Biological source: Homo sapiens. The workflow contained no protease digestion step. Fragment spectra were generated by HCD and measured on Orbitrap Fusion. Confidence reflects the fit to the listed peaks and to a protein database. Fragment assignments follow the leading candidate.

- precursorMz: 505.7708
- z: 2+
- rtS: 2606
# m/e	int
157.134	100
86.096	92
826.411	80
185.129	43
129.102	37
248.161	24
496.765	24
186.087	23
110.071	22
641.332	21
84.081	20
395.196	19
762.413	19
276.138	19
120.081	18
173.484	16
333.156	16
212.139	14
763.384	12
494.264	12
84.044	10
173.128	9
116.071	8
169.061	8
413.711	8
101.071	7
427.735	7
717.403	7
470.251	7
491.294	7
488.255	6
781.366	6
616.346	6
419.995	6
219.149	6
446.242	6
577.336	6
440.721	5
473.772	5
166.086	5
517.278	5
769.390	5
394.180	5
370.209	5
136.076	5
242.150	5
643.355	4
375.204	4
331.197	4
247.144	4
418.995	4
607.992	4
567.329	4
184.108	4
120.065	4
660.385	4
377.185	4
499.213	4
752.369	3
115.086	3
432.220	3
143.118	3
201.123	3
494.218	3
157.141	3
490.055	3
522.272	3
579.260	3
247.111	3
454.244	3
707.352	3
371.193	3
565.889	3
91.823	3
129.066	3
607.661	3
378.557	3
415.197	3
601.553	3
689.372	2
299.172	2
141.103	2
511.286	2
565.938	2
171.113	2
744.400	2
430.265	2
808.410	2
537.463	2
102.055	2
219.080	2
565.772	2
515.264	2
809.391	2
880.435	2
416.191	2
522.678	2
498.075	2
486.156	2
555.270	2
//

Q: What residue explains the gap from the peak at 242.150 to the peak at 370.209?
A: The gap is 128.059, which matches glutamine (Q), residue mass 128.059.

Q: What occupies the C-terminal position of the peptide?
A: Threonine (T).

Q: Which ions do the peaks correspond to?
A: 84.044 Imm-Q-NH3, 84.081 Imm-K-NH3, 86.096 Imm-L/I, 101.071 Imm-Q, 102.055 y1-H2O, 120.065 y1, 120.081 Imm-F, 143.118 internal LG-CO, 157.134 a2, 171.113 internal LG, 185.129 b2, 186.087 internal GQ, 219.149 internal FV-CO, 242.150 b3, 247.111 internal VM[+15.9949], 247.144 internal FV, 248.161 y2, 276.138 internal M[+15.9949]K, 299.172 internal LGQ, 331.197 y3-CH4SO, 333.156 internal GQF, 370.209 b4, 375.204 internal QFV, 377.185 y3-H2O, 394.180 internal FVM[+15.9949], 395.196 y3, 413.711 y7²⁺, 430.265 y4-CH4SO, 446.242 b8²⁺, 470.251 y8²⁺, 473.772 parent-CH4SO²⁺, 494.264 y4, 496.765 parent-H2O²⁺, 517.278 b5, 522.272 internal FVM[+15.9949]K, 577.336 y5-CH4SO, 616.346 b6, 641.332 y5, 752.369 y6-NH3, 762.413 y7-CH4SO, 763.384 b7, 769.390 y6, 808.410 y7-H2O, 809.391 y7-NH3, 826.411 y7

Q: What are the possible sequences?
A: ALGQFVM[+15.9949]KT
Confidence: firm, 99%

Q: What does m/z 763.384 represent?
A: m/z: 763.384 | Ion: b7 | Description: the first 7 residues (ALGQFVM), charge 1+